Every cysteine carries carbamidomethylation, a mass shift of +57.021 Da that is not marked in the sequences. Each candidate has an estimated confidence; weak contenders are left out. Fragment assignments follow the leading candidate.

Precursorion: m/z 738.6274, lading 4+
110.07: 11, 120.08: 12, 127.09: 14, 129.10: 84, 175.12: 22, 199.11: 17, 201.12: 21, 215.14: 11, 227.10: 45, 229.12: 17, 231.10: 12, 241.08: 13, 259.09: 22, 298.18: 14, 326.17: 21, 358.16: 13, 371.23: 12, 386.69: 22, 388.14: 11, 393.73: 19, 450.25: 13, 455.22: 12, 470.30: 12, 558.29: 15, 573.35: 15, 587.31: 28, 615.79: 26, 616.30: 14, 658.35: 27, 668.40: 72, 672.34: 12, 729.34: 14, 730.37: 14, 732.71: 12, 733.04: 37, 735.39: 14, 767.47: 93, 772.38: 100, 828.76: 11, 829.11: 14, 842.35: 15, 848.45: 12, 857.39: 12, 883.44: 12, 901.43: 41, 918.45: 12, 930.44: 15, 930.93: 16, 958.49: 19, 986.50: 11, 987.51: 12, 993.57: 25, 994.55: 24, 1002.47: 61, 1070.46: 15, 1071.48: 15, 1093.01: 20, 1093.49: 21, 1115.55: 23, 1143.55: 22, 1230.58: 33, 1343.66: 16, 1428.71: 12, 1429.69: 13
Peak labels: immonium H at 110.07, y1 at 175.12, int PT at 199.11, int TV at 201.12, int IT at 215.14, int EP at 227.10, int EV at 229.12, int TE at 231.10, int EE-H2O at 241.08, int EE at 259.09, int PTV at 298.18, int VPE at 326.17, int EVE at 358.16, b3 at 371.23, y6++ at 386.69, int EEE at 388.14, int PEVE at 455.22, y9++ at 558.29, y10++ at 615.79, b6 at 668.40, y11++ at 672.34, b7 at 767.47, y6 at 772.38, y14-NH3++ at 857.39, b23+++ at 883.44, b9 at 993.57, y8 at 1002.47, y18++ at 1093.01, y9 at 1115.55, y10 at 1230.58, y11 at 1343.66
Assignment: KLEPTVVPEVEEEEIDITEPYHAER [highly likely]
Chemical formula: C130H203N31O47
Bonds covered: 11 of 24
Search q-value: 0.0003
Protein's organism: Pogona vitticeps
Observed mass: 2950.480 Da

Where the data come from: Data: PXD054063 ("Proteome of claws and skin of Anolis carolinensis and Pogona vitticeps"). Species listed for the study: Anolis carolinensis and Pogona vitticeps. Sample details: material: back skin. The proteins underwent trypsin digestion. Spectra from Orbitrap Exploris 480, fragmentation method HCD.